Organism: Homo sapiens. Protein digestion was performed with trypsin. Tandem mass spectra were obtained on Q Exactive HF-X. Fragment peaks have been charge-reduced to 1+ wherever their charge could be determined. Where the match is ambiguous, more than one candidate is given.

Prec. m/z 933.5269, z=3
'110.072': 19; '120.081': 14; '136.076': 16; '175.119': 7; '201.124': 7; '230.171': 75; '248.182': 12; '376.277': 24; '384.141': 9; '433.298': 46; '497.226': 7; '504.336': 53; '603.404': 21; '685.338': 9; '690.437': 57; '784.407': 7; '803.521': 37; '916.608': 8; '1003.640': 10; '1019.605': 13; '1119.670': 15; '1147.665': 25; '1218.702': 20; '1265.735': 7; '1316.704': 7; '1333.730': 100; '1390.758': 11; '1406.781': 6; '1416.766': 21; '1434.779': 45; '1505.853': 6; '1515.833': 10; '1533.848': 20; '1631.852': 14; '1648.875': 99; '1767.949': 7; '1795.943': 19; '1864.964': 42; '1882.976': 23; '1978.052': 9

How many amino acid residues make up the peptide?
Residue count: 20.

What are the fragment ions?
{"376.277": "y1", "433.298": "y2", "504.336": "y3", "603.404": "y4", "690.437": "y5", "803.521": "y6", "916.608": "y7", "1003.640": "y8", "1265.735": "y10", "1019.605": "b5", "1147.665": "b6", "1218.702": "b7", "1333.730": "b8", "1434.779": "b9", "1533.848": "b10", "1648.875": "b11", "1795.943": "b12", "1882.976": "b13", "1316.704": "b8-17", "1416.766": "b9-18", "1515.833": "b10-18", "1631.852": "b11-17", "1864.964": "b13-18", "1978.052": "b14-18", "1119.670": "a6", "1406.781": "a9", "1505.853": "a10", "1767.949": "a12", "201.124": "int(TV)", "120.081": "F immonium", "230.171": "whole tag"}

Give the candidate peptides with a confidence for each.
[+229.1629]-FK[+229.1629]GNNQADTVDFSIISVAGK[+229.1629] (0.99)

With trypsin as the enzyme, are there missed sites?
The count is 1, after K2.

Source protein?
Mediator of RNA polymerase II transcription subunit 1 (MED1, Q15648), residues 920 to 939.